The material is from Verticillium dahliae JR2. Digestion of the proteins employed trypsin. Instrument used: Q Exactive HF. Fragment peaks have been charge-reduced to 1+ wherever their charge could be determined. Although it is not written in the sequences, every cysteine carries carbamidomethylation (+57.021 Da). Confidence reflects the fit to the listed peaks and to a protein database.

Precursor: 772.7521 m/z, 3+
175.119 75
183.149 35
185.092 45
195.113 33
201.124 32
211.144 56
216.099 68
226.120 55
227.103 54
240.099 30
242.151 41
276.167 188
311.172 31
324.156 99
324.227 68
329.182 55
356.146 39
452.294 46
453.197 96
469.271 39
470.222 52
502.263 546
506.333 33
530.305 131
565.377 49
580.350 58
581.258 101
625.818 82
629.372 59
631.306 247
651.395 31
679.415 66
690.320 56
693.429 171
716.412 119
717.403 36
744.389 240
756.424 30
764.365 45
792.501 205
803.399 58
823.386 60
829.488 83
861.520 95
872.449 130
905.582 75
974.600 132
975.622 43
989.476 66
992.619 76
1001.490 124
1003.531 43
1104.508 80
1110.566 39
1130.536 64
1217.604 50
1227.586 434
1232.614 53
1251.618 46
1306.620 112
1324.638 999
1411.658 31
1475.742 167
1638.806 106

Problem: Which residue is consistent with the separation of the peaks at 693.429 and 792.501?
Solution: Taking the difference yields 99.072, in agreement with valine (V), residue mass 99.068.

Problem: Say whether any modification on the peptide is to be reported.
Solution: No, there is none to report.

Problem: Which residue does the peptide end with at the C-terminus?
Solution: It is arginine (R).

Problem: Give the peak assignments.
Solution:
m/z 175.119: y1 +R
m/z 276.167: y2 +T
m/z 502.263: y4 +PE
m/z 631.306: y5 +E
m/z 744.389: y6 +L
m/z 872.449: y7 +Q
m/z 1001.490: y8 +E
m/z 1130.536: y9 +E
m/z 1227.586: y10 +P
m/z 1324.638: y11 +P
m/z 1411.658: y12 +S
m/z 211.144: b2 +LP
m/z 324.227: b3 +I
m/z 565.377: b5 +LQ
m/z 693.429: b6 +Q
m/z 792.501: b7 +V
m/z 905.582: b8 +L
m/z 992.619: b9 +S
m/z 1306.620: y11-H2O
m/z 974.600: b9-H2O
m/z 183.149: a2
m/z 185.092: int(SP)
m/z 195.113: int(PP)
m/z 201.124: int(LS)
m/z 227.103: int(PE)
m/z 242.151: int(LQ)
m/z 324.156: int(PPE)
m/z 356.146: int(PEE)
m/z 453.197: int(PPEE)
m/z 580.350: int(PILQQ)
m/z 581.258: int(PPEEQ)
m/z 679.415: int(PILQQV)

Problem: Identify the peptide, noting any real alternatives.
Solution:
- LPILQQVLSPPEEQLEPETR [confident]

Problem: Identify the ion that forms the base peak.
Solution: The identity of the m/z 1324.638 peak is y11: the last 11 residues (PPEEQLEPETR), charge 1+.

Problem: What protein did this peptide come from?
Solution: Importin N-terminal domain-containing protein (VDGE_05382, A0A444RU04), residues 1047 to 1066 (not unique: other genes encoding it, 1).

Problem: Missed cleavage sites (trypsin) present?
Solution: It has none.

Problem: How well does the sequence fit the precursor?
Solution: Theory gives m/z 772.7530; the error is then -1.2 ppm.